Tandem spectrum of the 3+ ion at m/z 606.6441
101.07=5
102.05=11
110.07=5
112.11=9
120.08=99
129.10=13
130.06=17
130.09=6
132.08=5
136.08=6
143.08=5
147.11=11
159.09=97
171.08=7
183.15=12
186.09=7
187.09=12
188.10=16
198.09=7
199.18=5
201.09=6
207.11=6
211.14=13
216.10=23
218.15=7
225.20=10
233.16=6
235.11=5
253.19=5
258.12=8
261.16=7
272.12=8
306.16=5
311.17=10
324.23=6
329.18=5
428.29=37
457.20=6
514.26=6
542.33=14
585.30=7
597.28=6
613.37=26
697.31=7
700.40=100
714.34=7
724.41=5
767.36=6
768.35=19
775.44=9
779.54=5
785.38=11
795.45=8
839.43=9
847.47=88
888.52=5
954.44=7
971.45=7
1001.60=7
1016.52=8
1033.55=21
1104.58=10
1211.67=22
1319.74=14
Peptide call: NTIGQAEAWFSANPLAK
Estimated probability: 0.99
PTMs: none | Precursor error: -0.2 ppm | Intensity explained: 78% | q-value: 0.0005 | Residues whose order the peaks leave open: N1-T2, G4-Q5, P14-L15
Fragment ions: 147.11 [y1 +K]; 218.15 [y2 +A]; 428.29 [y4 +PL]; 542.33 [y5 +N]; 613.37 [y6 +A]; 700.40 [y7 +S]; 847.47 [y8 +F]; 1033.55 [y9 +W]; 1104.58 [y10 +A]; 216.10 [b2 +NT]; 329.18 [b3 +I]; 514.26 [b5 +GQ]; 585.30 [b6 +A]; 714.34 [b7 +E]; 785.38 [b8 +A]; 971.45 [b9 +W]; 129.10 [y1-H2O]; 130.09 [y1-NH3]; 1016.52 [y9-NH3]; 198.09 [b2-H2O]; 311.17 [b3-H2O]; 697.31 [b7-NH3]; 767.36 [b8-H2O]; 768.35 [b8-NH3]; 954.44 [b9-NH3]; 188.10 [a2]; 183.15 [int. PL-CO]; 186.09 [int. GQ]; 201.09 [int. AE]; 207.11 [int. FS-CO]; 211.14 [int. PL]; 235.11 [int. FS]; 258.12 [int. AW]; 101.07 [immonium Q]; 102.05 [immonium E]; 120.08 [immonium F]; 159.09 [immonium W]

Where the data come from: The sample originates from Nicotiana benthamiana. Formaldehyde-fixed leaves; FANS then FAPS of CoilinA-GFP particles, ultracentrifugation; or TurboID biotin labelling with streptavidin enrichment. SDS-PAGE in-gel digestion, C18 StageTips; nanoLC-MS/MS on Exploris 480 (top20 HCD) or Q Exactive HF (top7). Recorded for this sample: material: leaf nuclear fractions and isolated Cajal bodies; extract: fluorescence-activated sorted nuclei and particles, crosslink reversed; method: label-free, Orbitrap Exploris 480, top20 HCD; pooled peak list. Digested with trypsin. Fragment peaks have been charge-reduced to 1+ wherever their charge could be determined.